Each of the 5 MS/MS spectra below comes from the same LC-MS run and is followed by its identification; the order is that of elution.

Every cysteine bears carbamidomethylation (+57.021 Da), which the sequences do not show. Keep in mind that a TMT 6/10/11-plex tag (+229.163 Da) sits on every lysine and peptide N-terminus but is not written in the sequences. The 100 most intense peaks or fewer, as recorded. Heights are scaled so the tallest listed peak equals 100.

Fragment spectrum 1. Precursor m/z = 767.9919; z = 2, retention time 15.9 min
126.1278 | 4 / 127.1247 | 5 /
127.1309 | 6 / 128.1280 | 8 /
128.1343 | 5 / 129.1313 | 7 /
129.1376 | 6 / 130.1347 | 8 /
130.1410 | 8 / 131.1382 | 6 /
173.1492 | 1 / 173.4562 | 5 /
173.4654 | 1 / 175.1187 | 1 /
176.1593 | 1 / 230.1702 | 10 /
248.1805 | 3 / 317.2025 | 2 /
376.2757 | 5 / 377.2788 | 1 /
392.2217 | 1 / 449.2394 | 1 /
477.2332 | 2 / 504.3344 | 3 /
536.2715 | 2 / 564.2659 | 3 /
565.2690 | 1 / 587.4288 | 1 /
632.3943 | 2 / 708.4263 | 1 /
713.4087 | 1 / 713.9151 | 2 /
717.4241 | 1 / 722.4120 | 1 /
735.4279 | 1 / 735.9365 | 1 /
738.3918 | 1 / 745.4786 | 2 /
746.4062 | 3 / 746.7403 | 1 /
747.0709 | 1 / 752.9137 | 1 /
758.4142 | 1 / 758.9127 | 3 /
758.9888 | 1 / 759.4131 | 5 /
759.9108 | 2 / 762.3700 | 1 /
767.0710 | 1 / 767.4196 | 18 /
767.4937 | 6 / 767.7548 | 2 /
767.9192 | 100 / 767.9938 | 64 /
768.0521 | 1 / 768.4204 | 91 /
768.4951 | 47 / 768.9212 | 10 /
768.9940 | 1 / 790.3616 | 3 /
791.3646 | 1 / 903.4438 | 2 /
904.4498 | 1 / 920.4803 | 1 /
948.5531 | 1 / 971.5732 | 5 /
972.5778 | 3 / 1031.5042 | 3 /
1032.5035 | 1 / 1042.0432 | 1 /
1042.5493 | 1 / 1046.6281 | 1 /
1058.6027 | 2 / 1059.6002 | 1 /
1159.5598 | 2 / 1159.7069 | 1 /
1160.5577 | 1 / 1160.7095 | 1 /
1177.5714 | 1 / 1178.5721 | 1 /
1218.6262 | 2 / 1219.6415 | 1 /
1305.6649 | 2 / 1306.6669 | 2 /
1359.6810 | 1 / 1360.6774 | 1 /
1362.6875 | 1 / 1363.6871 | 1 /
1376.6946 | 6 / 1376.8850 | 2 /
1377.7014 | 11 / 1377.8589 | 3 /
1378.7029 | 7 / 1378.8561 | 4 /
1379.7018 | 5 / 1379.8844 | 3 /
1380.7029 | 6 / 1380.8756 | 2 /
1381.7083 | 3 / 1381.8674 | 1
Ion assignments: 126.1278 is reporter ion, 127.1247 is reporter ion, 127.1309 is reporter ion, 128.1280 is reporter ion, 128.1343 is reporter ion, 129.1313 is reporter ion, 129.1376 is reporter ion, 130.1347 is reporter ion, 130.1410 is reporter ion, 131.1382 is reporter ion, 230.1702 is cleaved tag, 376.2757 is y1+, 377.2788 is y1+ iso1, 587.4288 is b1+, 758.9888 is prec-H2O++, 767.9938 is prec++, 768.4951 is prec++ iso1, 768.9940 is prec++ iso2, 948.5531 is y7+, 1046.6281 is b6+, 1159.7069 is b7+, 1160.7095 is b7+ iso1
Potential peptides:
1. KSESGVLK	0.90
Modifications: only the fixed ones
Theoretical neutral mass: 1533.9699 Da
Explained intensity: 34%
Cleavages seen: 3 of 7
Protein's organism: Homo sapiens
Likely interfering peptide: SCSPELQQK [z=2] - 477.2332 is b2+, 504.3344 is y2+, 564.2659 is b3+, 632.3943 is y3+, 745.4786 is y4+, 790.3616 is b5+, 903.4438 is b6+, 971.5732 is y6+, 1031.5042 is b7+, 1058.6027 is y7+, 1159.5598 is b8+

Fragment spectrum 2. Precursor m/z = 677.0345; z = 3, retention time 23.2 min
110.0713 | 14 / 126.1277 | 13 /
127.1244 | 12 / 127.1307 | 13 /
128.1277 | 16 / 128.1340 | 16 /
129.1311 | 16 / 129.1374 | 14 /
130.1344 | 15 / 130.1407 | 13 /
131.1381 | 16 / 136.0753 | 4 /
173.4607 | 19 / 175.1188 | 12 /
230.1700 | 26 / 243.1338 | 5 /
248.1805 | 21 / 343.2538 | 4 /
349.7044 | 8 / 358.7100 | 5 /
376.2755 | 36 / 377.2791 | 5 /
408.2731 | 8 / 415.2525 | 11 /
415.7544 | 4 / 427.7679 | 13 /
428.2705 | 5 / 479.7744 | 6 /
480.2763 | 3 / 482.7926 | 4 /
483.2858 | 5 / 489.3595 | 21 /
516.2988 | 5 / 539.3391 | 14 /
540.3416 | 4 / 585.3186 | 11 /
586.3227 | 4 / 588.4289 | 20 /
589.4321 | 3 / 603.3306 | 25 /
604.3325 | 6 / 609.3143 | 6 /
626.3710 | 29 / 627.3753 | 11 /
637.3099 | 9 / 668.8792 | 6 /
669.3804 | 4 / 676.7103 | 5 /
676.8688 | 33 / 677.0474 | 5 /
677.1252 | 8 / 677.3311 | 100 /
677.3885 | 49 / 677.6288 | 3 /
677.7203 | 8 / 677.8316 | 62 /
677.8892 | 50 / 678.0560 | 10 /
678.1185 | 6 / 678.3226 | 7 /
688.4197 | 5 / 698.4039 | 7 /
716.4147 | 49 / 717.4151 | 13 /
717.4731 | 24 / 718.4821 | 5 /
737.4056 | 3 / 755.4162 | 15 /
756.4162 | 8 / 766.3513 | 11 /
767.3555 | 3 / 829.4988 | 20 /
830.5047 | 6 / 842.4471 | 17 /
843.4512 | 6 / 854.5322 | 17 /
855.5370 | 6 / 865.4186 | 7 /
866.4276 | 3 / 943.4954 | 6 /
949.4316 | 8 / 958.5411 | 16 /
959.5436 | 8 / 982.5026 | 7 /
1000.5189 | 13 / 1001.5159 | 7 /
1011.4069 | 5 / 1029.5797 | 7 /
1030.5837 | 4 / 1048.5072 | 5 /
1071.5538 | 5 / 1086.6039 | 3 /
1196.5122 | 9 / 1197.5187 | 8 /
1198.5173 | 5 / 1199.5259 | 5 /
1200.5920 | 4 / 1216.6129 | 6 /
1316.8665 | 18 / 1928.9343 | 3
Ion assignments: 126.1277 is reporter ion, 127.1244 is reporter ion, 127.1307 is reporter ion, 128.1277 is reporter ion, 128.1340 is reporter ion, 129.1311 is reporter ion, 129.1374 is reporter ion, 130.1344 is reporter ion, 130.1407 is reporter ion, 131.1381 is reporter ion, 136.0753 is imm(Y), 230.1700 is cleaved tag, 243.1338 is int. IE, 376.2755 is y1+, 377.2791 is y1+ iso1, 516.2988 is b4+, 539.3391 is y2+, 540.3416 is y2+ iso1, 585.3186 is b5-H2O+, 586.3227 is b5-H2O+ iso1, 603.3306 is b5+, 604.3325 is b5+ iso1, 626.3710 is y3+, 627.3753 is y3+ iso1, 688.4197 is a6+, 698.4039 is b6-H2O+, 716.4147 is b6+, 717.4151 is b6+ iso1, 737.4056 is y4-H2O+, 755.4162 is y4+, 756.4162 is y4+ iso1, 829.4988 is b7+, 830.5047 is b7+ iso1, 842.4471 is y5+, 843.4512 is y5+ iso1, 943.4954 is y6+, 958.5411 is b8+, 959.5436 is b8+ iso1, 982.5026 is y7-H2O+, 1000.5189 is y7+, 1001.5159 is y7+ iso1, 1029.5797 is b9+, 1030.5837 is b9+ iso1, 1071.5538 is y8+, 1086.6039 is b10+, 1200.5920 is y9+
Potential peptides:
1. SAGASIIEAGTSESYK	0.99
Modifications: only the fixed ones
Theoretical neutral mass: 2028.0781 Da
Explained intensity: 44%
Cleavages seen: 12 of 15
Protein's organism: Homo sapiens

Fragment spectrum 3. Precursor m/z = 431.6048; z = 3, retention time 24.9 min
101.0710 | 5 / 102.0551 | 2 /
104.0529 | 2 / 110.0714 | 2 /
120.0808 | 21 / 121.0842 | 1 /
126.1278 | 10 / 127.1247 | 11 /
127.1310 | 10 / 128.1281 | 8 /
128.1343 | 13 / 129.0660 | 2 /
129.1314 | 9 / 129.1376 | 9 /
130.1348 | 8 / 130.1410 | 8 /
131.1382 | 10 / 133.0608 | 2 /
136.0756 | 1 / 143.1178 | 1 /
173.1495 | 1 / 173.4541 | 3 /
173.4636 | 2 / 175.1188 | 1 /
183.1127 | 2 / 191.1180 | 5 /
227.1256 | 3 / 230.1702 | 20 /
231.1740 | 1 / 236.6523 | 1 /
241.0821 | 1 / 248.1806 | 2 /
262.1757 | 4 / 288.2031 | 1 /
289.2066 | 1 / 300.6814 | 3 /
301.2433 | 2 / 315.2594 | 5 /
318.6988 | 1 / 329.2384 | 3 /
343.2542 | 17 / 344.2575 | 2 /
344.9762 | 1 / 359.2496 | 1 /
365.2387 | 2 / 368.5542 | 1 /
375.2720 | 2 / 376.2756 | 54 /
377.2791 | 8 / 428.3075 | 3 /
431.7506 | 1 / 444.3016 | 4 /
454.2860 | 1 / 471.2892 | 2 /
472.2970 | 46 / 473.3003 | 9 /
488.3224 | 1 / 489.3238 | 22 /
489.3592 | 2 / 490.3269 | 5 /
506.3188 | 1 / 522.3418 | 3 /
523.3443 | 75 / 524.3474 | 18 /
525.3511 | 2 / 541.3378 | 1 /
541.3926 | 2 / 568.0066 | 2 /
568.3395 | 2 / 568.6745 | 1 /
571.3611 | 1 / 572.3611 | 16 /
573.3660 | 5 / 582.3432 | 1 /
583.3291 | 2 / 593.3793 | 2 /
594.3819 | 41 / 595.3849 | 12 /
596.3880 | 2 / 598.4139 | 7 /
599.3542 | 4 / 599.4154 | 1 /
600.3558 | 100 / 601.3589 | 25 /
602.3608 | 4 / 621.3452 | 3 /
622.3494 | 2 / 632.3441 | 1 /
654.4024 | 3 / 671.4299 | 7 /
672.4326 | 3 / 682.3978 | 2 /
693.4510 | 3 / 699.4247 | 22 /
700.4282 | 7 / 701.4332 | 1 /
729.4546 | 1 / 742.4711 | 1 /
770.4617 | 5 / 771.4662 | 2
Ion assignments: 101.0710 is imm(Q), 102.0551 is imm(E), 120.0808 is imm(F), 121.0842 is imm(F) iso1, 126.1278 is reporter ion, 127.1247 is reporter ion, 127.1310 is reporter ion, 128.1281 is reporter ion, 128.1343 is reporter ion, 129.1314 is reporter ion, 129.1376 is reporter ion, 130.1348 is reporter ion, 130.1410 is reporter ion, 131.1382 is reporter ion, 230.1702 is cleaved tag, 231.1740 is cleaved tag iso1, 262.1757 is y2++, 315.2594 is a1+, 343.2542 is b1+, 344.2575 is b1+ iso1, 359.2496 is y1-NH3+, 376.2756 is y1+, 377.2791 is y1+ iso1, 444.3016 is a2+, 454.2860 is b2-H2O+, 472.2970 is b2+, 473.3003 is b2+ iso1, 506.3188 is y2-NH3+, 523.3443 is y2+, 524.3474 is y2+ iso1, 525.3511 is y2+ iso2, 572.3611 is a3+, 573.3660 is a3+ iso1, 582.3432 is b3-H2O+, 583.3291 is b3-NH3+, 594.3819 is y3+, 595.3849 is y3+ iso1, 596.3880 is y3+ iso2, 600.3558 is b3+, 601.3589 is b3+ iso1, 602.3608 is b3+ iso2, 671.4299 is a4+, 672.4326 is a4+ iso1, 682.3978 is b4-NH3+, 693.4510 is y4+, 699.4247 is b4+, 700.4282 is b4+ iso1, 701.4332 is b4+ iso2, 742.4711 is a5+, 770.4617 is b5+, 771.4662 is b5+ iso1
Potential peptides:
1. LEQVAFK	0.99
Modifications: only the fixed ones
Theoretical neutral mass: 1291.7906 Da
Explained intensity: 85%
Cleavages seen: 6 of 6
Protein's organism: Homo sapiens

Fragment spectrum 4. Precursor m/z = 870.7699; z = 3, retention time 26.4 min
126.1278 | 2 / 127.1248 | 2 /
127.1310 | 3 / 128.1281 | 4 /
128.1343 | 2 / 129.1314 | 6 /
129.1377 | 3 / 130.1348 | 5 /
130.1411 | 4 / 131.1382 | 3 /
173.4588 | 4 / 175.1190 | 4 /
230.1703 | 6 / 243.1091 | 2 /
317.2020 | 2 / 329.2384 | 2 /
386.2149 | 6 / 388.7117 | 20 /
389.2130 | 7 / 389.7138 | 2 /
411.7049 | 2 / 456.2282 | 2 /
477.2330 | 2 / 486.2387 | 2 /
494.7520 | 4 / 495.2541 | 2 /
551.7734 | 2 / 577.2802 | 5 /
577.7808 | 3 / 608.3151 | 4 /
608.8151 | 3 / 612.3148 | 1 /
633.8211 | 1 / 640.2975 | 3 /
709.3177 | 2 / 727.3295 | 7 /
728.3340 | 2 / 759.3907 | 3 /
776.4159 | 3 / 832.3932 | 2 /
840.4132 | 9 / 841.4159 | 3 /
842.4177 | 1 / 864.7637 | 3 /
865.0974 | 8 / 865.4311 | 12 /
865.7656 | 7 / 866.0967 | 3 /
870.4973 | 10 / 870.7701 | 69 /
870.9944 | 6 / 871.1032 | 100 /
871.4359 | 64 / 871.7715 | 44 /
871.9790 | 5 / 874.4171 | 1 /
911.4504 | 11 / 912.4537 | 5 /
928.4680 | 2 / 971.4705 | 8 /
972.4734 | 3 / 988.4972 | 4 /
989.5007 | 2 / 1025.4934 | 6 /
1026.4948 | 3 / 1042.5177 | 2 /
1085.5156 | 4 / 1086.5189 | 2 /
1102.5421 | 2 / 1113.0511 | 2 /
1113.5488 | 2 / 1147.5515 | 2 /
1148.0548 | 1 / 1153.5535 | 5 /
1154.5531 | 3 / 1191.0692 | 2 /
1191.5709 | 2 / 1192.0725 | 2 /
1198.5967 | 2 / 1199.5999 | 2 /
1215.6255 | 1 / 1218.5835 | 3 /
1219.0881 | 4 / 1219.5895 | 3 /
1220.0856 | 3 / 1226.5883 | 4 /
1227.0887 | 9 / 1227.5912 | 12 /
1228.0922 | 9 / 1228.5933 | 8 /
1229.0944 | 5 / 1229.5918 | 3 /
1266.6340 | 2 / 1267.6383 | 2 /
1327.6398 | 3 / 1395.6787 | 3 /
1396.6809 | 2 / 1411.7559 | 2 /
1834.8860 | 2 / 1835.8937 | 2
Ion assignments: 126.1278 is reporter ion, 127.1248 is reporter ion, 127.1310 is reporter ion, 128.1281 is reporter ion, 128.1343 is reporter ion, 129.1314 is reporter ion, 129.1377 is reporter ion, 130.1348 is reporter ion, 130.1411 is reporter ion, 131.1382 is reporter ion, 175.1190 is y1+, 230.1703 is cleaved tag, 243.1091 is int. NQ, 317.2020 is b1+, 386.2149 is y3+, 388.7117 is y6++, 389.2130 is y6++ iso1, 389.7138 is y6++ iso2, 477.2330 is b2+, 486.2387 is y8-NH3++, 494.7520 is y8++, 495.2541 is y8++ iso1, 551.7734 is y9++, 608.3151 is y10++, 608.8151 is y10++ iso1, 640.2975 is b3+, 709.3177 is b4-H2O+, 727.3295 is b4+, 728.3340 is b4+ iso1, 759.3907 is y6-NH3+, 776.4159 is y6+, 840.4132 is b5+, 841.4159 is b5+ iso1, 842.4177 is b5+ iso2, 864.7637 is prec-H2O+++, 865.0974 is prec-NH3+++, 865.4311 is prec-NH3+++ iso1, 865.7656 is prec-NH3+++ iso2, 866.0967 is prec-NH3+++ iso3, 870.7701 is prec+++, 871.1032 is prec+++ iso1, 871.4359 is prec+++ iso2, 871.7715 is prec+++ iso3, 874.4171 is y7-NH3+, 911.4504 is b6+, 912.4537 is b6+ iso1, 971.4705 is y8-NH3+, 972.4734 is y8-NH3+ iso1, 988.4972 is y8+, 989.5007 is y8+ iso1, 1025.4934 is b7+, 1026.4948 is b7+ iso1, 1085.5156 is y9-NH3+, 1086.5189 is y9-NH3+ iso1, 1102.5421 is y9+, 1113.0511 is b17++, 1113.5488 is b17++ iso1, 1147.5515 is y19++, 1148.0548 is y19++ iso1, 1153.5535 is b8+, 1154.5531 is b8+ iso1, 1198.5967 is y10-NH3+, 1199.5999 is y10-NH3+ iso1, 1215.6255 is y10+, 1266.6340 is b9+, 1267.6383 is b9+ iso1, 1327.6398 is y11-NH3+, 1395.6787 is b10+, 1396.6809 is b10+ iso1, 1834.8860 is b14+, 1835.8937 is b14+ iso1
Potential peptides:
1. SCYSLANQLELNPDFSRPNR	0.99
Modifications: only the fixed ones
Theoretical neutral mass: 2609.2859 Da
Explained intensity: 82%
Cleavages seen: 15 of 19
Protein's organism: Homo sapiens

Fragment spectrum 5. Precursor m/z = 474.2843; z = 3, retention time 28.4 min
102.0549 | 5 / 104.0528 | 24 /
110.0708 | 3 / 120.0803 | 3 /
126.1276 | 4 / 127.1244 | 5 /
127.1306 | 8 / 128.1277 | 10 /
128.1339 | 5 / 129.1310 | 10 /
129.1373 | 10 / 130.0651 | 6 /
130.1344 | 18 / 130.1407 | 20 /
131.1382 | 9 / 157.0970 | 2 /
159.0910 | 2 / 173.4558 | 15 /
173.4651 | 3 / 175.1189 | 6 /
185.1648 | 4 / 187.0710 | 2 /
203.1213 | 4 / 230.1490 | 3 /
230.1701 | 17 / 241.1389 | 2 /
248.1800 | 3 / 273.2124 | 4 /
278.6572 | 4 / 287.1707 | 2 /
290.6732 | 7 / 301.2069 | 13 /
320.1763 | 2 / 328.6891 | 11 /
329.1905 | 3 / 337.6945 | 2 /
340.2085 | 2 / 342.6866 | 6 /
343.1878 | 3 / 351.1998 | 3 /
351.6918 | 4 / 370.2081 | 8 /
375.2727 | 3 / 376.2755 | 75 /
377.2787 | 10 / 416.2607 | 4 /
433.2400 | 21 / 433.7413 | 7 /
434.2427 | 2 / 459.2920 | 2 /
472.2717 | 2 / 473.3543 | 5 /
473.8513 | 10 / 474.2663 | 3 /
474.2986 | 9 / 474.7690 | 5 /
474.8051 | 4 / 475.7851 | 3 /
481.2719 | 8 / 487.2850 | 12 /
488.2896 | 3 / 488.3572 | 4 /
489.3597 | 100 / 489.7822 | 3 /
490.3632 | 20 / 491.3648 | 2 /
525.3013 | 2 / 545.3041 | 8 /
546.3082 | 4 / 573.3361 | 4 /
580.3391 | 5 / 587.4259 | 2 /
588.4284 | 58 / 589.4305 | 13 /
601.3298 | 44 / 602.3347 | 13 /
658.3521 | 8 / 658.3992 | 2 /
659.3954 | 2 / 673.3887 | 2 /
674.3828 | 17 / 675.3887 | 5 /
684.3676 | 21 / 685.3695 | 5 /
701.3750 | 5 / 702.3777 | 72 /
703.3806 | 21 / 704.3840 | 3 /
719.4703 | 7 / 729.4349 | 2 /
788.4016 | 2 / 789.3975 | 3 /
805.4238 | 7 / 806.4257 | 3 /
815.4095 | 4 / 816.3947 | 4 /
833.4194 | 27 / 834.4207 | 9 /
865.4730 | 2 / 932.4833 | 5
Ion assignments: 104.0528 is imm(M), 126.1276 is reporter ion, 127.1244 is reporter ion, 127.1306 is reporter ion, 128.1277 is reporter ion, 128.1339 is reporter ion, 129.1310 is reporter ion, 129.1373 is reporter ion, 130.1344 is reporter ion, 130.1407 is reporter ion, 131.1382 is reporter ion, 159.0910 is imm(W), 230.1701 is cleaved tag, 273.2124 is a1+, 301.2069 is b1+, 376.2755 is y1+, 377.2787 is y1+ iso1, 459.2920 is a2+, 487.2850 is b2+, 488.2896 is b2+ iso1, 489.3597 is y2+, 490.3632 is y2+ iso1, 491.3648 is y2+ iso2, 573.3361 is a3+, 588.4284 is y3+, 589.4305 is y3+ iso1, 601.3298 is b3+, 602.3347 is b3+ iso1, 674.3828 is a4+, 675.3887 is a4+ iso1, 684.3676 is b4-H2O+, 685.3695 is b4-H2O+ iso1, 702.3777 is b4+, 703.3806 is b4+ iso1, 704.3840 is b4+ iso2, 719.4703 is y4+, 805.4238 is a5+, 806.4257 is a5+ iso1, 815.4095 is b5-H2O+, 816.3947 is b5-NH3+, 833.4194 is b5+, 834.4207 is b5+ iso1, 932.4833 is b6+
Potential peptides:
1. AWNTMVLK	0.99
Modifications: only the fixed ones
Theoretical neutral mass: 1419.8314 Da
Explained intensity: 73%
Cleavages seen: 7 of 7
Protein's organism: Homo sapiens

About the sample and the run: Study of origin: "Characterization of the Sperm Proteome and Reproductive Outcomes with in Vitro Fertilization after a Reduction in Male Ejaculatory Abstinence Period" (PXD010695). The sample was sourced from Homo sapiens. The sample: material: sperm from semen; clinical group: normal. Protease: trypsin. MS2 spectra: HCD, acquired on Orbitrap Fusion.